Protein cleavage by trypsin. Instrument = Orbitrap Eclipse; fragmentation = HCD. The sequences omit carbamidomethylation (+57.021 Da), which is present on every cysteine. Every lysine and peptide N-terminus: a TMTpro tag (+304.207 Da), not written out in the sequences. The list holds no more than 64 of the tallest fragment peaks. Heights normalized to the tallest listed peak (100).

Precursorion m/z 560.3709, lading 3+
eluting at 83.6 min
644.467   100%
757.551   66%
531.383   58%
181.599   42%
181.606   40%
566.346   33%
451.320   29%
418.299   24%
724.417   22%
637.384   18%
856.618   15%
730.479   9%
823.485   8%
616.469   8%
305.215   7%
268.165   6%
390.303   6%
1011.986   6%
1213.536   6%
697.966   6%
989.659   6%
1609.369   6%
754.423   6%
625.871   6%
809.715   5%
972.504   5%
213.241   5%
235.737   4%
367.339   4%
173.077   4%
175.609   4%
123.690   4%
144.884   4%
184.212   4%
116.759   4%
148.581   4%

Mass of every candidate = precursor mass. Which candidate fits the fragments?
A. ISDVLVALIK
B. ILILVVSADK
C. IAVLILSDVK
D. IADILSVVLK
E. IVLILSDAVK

The answer is B.

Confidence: very strong
Ions assigned:
b3+ 644.467
b4+ 757.551
b2+ 531.383
y2+ 566.346
y1+ 451.320
b1+ 418.299
y4+ 724.417
y3+ 637.384
b5+ 856.618
y5+ 823.485
a3+ 616.469
whole tag 305.215
a1+ 390.303